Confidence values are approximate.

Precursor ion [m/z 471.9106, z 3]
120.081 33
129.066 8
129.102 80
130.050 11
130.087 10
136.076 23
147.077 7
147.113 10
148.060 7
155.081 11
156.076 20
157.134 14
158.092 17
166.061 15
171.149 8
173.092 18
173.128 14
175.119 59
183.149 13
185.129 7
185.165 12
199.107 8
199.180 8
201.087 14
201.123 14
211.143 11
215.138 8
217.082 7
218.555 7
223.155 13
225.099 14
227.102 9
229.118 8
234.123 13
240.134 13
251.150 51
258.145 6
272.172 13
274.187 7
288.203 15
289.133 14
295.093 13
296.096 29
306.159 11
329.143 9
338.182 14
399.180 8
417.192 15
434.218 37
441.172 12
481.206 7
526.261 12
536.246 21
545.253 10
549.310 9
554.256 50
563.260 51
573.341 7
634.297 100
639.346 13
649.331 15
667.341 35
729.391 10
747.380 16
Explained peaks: internal-LA-CO (157.134), y(1)-NH3+ (158.092), internal-AE-CO (173.092), y(1)+ (175.119), internal-LA (185.129), internal-AE (201.087), internal-SE (217.082), a(2)+ (223.155), internal-HS (225.099), b(2)+ (251.150), y(2)-NH3+ (289.133), y(2)+ (306.159), internal-AEQ (329.143), b(3)+ (338.182), y(3)-NH3+ (417.192), y(3)+ (434.218), internal-HSSE (441.172), a(5)+ (526.261), b(5)-H2O+ (536.246), y(4)-H2O+ (545.253), b(5)+ (554.256), y(4)+ (563.260), y(5)+ (634.297), a(6)+ (639.346), b(6)-H2O+ (649.331), b(6)+ (667.341), y(6)+ (747.380)
Sequence: IHSSELLAEQMR (high, 99%)
Mods: none
Formula: C59H100N18O20S
Calculated monoisotopic mass: 1412.7082 Da
Mass error: +1.3 ppm
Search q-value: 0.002

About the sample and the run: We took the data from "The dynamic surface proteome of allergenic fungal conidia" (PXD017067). Sample details: organism: Alternaria alternata; material: resting conidia. Proteolytic enzyme: trypsin. Acquisition instrument: Q Exactive.